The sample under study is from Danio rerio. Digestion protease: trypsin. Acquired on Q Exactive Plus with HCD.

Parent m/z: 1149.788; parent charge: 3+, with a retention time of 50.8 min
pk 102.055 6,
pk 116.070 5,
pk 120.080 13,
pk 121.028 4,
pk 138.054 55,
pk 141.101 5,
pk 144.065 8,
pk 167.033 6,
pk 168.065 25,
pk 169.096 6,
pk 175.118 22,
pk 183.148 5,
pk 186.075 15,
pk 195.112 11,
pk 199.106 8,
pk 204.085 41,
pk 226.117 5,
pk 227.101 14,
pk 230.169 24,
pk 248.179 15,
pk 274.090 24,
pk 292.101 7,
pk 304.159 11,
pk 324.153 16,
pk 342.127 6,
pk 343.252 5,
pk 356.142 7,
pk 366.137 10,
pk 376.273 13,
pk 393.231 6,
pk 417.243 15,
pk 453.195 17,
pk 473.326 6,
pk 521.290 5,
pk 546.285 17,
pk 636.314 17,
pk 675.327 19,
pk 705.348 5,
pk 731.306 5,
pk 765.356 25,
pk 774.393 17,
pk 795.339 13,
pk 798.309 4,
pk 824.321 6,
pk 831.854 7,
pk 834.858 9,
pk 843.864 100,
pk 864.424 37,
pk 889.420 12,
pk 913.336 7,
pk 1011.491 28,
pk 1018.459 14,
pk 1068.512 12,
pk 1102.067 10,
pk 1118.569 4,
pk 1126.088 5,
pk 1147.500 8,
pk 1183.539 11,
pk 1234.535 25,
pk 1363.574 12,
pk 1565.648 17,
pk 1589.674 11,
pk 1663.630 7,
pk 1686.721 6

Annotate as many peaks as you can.
175.118 = y1 +R, 304.159 = y2 +E, 417.243 = y3 +L, 546.285 = y4 +E, 675.327 = y5 +E, 774.393 = y6 +V, 889.420 = y7 +D, 1018.459 = y8 +E, 1147.500 = y9 +E, 1234.535 = y10 +S, 1363.574 = y11 +E, 1589.674 = y13 +PE, 795.339 = y13^2, 1686.721 = y14 +P, 843.864 = y14^2, 393.231 = b1 +(+229.16)-Y, 521.290 = b2 +Q, 636.314 = b3 +D, 765.356 = b4 +E, 864.424 = b5 +V, 1011.491 = b6 +F, 1068.512 = b7 +G, 1183.539 = b8 +D, 834.858 = y14-18^2, 1663.630 = b12-98, 195.112 = int(PP), 199.106 = int(EP-28), 227.101 = int(EP), 324.153 = int(EPP), 356.142 = int(PEE), 453.195 = int(EPPE), 102.055 = imm(E), 120.080 = imm(F), 230.169 = intact tag

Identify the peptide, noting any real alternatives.
1) (+229.16)-YQDEVFGDS(+79.97)DS(+79.97)EPPEESEEDVEELER 99%

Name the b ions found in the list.
b1, b2, b3, b4, b5, b6, b7 and b8.

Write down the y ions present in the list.
y1, y2, y3, y4, y5, y6, y7, y8, y9, y10, y11, y13 and y14.

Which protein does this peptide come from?
Ras GTPase-activating protein-binding protein 1 isoform X1 (g3bp1, A0A8M2BKD5), residues 133 to 158.